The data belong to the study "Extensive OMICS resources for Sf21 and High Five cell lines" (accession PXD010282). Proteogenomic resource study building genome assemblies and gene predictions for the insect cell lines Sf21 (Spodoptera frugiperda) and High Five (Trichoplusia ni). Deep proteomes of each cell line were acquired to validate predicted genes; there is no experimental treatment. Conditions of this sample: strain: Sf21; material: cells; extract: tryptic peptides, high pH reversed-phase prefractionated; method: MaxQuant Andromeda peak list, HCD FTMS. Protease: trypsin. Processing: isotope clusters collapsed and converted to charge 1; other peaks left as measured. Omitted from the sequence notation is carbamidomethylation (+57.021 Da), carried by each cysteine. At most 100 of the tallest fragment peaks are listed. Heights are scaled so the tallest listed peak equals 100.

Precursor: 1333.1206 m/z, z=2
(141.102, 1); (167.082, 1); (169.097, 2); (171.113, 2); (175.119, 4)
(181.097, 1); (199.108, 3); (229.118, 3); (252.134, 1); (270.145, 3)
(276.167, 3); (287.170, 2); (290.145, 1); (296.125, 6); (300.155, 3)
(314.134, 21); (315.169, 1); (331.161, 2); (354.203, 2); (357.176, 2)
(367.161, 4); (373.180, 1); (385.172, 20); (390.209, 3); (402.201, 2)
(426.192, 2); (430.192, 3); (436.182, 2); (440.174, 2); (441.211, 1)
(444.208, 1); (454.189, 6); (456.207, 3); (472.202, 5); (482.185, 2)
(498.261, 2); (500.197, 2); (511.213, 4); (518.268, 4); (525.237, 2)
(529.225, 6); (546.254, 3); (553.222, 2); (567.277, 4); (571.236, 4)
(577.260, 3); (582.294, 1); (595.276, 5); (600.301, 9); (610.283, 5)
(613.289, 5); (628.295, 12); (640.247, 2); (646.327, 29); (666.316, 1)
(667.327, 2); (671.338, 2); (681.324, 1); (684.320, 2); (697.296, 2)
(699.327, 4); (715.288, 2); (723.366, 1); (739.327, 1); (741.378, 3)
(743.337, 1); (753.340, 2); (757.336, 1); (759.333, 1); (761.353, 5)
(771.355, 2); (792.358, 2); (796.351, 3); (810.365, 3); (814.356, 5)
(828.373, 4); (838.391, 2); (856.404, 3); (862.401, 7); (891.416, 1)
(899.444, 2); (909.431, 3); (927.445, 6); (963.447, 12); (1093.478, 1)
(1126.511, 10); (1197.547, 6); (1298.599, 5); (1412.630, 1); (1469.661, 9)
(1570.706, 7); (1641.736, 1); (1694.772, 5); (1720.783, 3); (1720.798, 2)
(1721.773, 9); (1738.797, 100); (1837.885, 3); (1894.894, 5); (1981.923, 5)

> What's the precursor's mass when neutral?
2664.227 Da, from (m/z − 1.00728) × 2.

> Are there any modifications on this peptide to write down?
Nope.

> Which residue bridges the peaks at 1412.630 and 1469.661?
Gap 57.031: glycine (G), residue mass 57.021.

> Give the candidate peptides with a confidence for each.
IDAPTDASGVPATGNTAYTTDQQNTR [99%]

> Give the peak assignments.
int(AP-CO) (141.102), int(AP) (169.097), int(PT-CO) (171.113), y1 (175.119), int(PT-H2O) (181.097), int(PT) (199.108), b2 (229.118), int(APT-H2O) (252.134), int(APT) (270.145), y2 (276.167), int(PTD-H2O) (296.125), b3 (300.155), int(PTD) (314.134), int(ASGV) (315.169), y3-NH3 (373.180), int(DAPT) (385.172), y3 (390.209), int(PATGN) (441.211), int(PTDAS) (472.202), y4 (518.268), int(PTDASG) (529.225), b6-H2O (595.276), y5 (646.327), b7-H2O (666.316), b7 (684.320), y6-H2O (743.337), b8-H2O (753.340), y6 (761.353), b8 (771.355), b9-H2O (810.365), b9 (828.373), y7 (862.401), a10 (899.444), b10-H2O (909.431), b10 (927.445), y8 (963.447), y9 (1126.511), y10 (1197.547), y11 (1298.599), y12 (1412.630), y13 (1469.661), y14 (1570.706), y15 (1641.736), y16-H2O (1720.783), y16-NH3 (1721.773), y16 (1738.797), y18 (1894.894), y19 (1981.923)

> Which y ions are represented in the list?
y1, y2, y3, y4, y5, y6, y7, y8, y9, y10, y11, y12, y13, y14, y15, y16, y18 and y19.

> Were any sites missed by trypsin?
It has none.